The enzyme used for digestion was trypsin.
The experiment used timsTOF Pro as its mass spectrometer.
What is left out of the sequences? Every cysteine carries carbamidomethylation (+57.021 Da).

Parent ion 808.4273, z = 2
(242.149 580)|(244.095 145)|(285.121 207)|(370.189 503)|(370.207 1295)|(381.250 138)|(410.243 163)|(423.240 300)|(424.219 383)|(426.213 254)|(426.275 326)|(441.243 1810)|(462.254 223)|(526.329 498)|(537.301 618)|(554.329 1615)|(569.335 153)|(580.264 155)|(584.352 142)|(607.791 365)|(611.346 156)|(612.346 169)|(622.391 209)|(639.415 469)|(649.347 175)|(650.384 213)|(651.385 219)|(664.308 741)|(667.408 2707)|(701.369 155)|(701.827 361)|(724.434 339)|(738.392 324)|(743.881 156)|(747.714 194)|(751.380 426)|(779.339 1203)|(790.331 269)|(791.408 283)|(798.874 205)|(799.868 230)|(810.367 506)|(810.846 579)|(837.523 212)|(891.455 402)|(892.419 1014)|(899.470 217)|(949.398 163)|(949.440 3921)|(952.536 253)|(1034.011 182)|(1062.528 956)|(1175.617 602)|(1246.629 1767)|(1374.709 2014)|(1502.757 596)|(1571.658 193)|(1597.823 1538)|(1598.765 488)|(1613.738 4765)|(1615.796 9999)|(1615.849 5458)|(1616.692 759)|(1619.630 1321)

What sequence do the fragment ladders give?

Precursor m/z 808.4273 at 2+ works out to 1614.840 Da neutral mass.

In the y series, reading runs from the C-terminus and begins at water plus a proton (19.018):
y 462.254: +443.236 = a stretch that the mass alone does not identify
y 664.308: +202.054 = a gap that may be D + S (this step gives no order)
y 779.339: +115.031 = D
y 892.419: +113.080 = L/I
y 949.440: +57.021 = G
y 1062.528: +113.088 = L/I
y 1175.617: +113.089 = L/I
y 1374.709: +199.092 = a gap that may be A + Q (this step gives no order)
y 1502.757: +128.048 = Q
From: last y ion; to: whole peptide (MH+); difference: 113.09 = L/I

b series | from N-terminus | start H+ (1.007):
b2 242.149: +241.142 = a gap that may be L/I + Q (this step gives no order)
b3 370.207: +128.058 = Q
b4 441.243: +71.036 = A
b5 554.329: +113.086 = L/I
b6 667.408: +113.079 = L/I
b7 724.434: +57.026 = G
b8 837.523: +113.089 = L/I
b9 952.536: +115.013 = D

That gives LQQALLGLD<202.054><443.236>; these steps do not settle the rest. Read L as L or I.

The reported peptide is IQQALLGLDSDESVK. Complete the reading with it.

Gap 202.054 -> SD (202.059)
Gap 443.236 -> ESVK (443.238)
Whole peptide: calculated 1614.846 Da, measured 1614.840.

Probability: 99%
Assignments: 242.149 b2; 370.207 b3; 423.240 b4-H2O; 424.219 b4-NH3; 441.243 b4; 462.254 y4; 526.329 a5; 537.301 b5-NH3; 554.329 b5; 639.415 a6; 650.384 b6-NH3; 664.308 y6; 667.408 b6; 724.434 b7; 779.339 y7; 837.523 b8; 892.419 y8; 949.440 y9; 952.536 b9; 1062.528 y10; 1175.617 y11; 1246.629 y12; 1374.709 y13; 1502.757 y14; 1615.849 prec